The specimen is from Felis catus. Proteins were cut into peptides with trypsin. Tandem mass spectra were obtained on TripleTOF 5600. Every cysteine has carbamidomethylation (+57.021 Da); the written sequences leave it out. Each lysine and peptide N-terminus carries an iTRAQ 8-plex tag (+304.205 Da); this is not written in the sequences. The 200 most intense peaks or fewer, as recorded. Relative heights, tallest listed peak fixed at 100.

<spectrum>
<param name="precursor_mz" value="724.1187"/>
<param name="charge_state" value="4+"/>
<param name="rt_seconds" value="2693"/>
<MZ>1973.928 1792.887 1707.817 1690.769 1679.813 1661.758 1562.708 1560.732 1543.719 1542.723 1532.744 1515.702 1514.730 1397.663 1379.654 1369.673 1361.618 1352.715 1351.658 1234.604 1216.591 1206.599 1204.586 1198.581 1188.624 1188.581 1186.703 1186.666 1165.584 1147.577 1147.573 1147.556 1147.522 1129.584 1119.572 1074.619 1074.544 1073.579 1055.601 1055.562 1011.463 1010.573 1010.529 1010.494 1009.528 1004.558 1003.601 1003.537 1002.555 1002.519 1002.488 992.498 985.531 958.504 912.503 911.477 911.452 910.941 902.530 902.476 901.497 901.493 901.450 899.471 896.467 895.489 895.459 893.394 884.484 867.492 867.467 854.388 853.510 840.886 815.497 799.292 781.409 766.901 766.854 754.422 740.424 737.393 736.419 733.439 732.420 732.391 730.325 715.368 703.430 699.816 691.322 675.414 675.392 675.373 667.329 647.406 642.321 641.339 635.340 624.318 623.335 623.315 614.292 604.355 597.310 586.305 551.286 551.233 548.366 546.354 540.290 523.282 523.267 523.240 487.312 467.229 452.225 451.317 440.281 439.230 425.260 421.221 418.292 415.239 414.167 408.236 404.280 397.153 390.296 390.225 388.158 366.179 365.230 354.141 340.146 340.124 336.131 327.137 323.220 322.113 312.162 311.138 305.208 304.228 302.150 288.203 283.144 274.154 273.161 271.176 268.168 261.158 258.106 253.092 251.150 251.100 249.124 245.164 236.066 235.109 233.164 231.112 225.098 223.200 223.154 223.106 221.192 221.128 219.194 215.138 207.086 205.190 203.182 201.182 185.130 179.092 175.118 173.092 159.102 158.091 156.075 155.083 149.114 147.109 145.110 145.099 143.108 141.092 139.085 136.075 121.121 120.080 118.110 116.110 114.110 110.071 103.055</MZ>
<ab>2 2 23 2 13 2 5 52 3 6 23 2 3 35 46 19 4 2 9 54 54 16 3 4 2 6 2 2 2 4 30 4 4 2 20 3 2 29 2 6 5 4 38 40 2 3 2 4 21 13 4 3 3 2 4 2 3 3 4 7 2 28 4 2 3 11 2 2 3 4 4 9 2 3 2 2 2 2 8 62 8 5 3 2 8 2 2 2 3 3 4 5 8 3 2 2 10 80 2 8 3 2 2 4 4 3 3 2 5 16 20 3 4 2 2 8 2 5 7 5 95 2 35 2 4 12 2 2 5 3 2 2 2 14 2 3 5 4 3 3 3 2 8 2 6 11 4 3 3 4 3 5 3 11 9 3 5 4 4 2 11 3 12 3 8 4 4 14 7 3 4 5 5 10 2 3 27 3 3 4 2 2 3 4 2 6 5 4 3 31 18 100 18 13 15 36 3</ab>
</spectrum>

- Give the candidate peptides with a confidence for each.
  LQEGYDHSYYFIATFITDHIR (firm)

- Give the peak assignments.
  175.118,y1
288.203,y2
425.260,y3
540.290,y4
641.339,y5
754.422,y6
901.493,y7
1002.519,y8
1073.579,y9
1186.666,y10
418.292,b1
546.354,b2
675.392,b3
732.420,b4
895.489,b5
1010.494,b6
1147.573,b7
1234.604,b8
1397.663,b9
1560.732,b10
1707.817,b11
854.388,b11^2+
910.941,b12^2+
158.091,y1-NH3
271.176,y2-NH3
408.236,y3-NH3
523.267,y4-NH3
623.335,y5-H2O
624.318,y5-NH3
312.162,y5-H2O^2+
736.419,y6-H2O
737.393,y6-NH3
1055.562,y9-H2O
992.498,b6-H2O
1216.591,b8-H2O
1379.654,b9-H2O
1542.723,b10-H2O
1690.769,b11-NH3
1351.658,b20-NH3^2+
390.296,a1
647.406,a3
867.492,a5
1119.572,a7
1206.599,a8
1369.673,a9
145.099,AT-CO internal
155.083,AT-H2O internal
173.092,AT internal
185.130,IA internal
207.086,HS-H2O internal
215.138,IT internal
221.128,TF-CO internal
223.154,HI-CO internal
225.098,HS internal
231.112,TF-H2O internal
233.164,FI-CO internal
249.124,TF internal
251.150,HI internal
253.092,DH internal
261.158,FI internal
283.144,YF-CO internal
311.138,YF internal
322.113,DHS-H2O internal
327.137,YY internal
336.131,TDH-H2O internal
340.124,DHS internal
354.141,TDH internal
366.179,DHI internal
414.167,SYY internal
110.071,imm H
136.075,imm Y
114.110,tag reporter
116.110,tag reporter
118.110,tag reporter
121.121,tag reporter
1543.719,b10-H2O 13C

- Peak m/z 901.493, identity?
  Peak at m/z 901.493, assigned y7: the last 7 residues (FITDHIR), charge 1+.

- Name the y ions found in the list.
  y1, y2, y3, y4, y5, y6, y7, y8, y9 and y10.

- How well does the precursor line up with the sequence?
  Compared with the calculated m/z (724.1170), the error amounts to +2.3 ppm.

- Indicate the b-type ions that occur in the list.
  b1, b2, b3, b4, b5, b6, b7, b8, b9, b10, b11 and b12.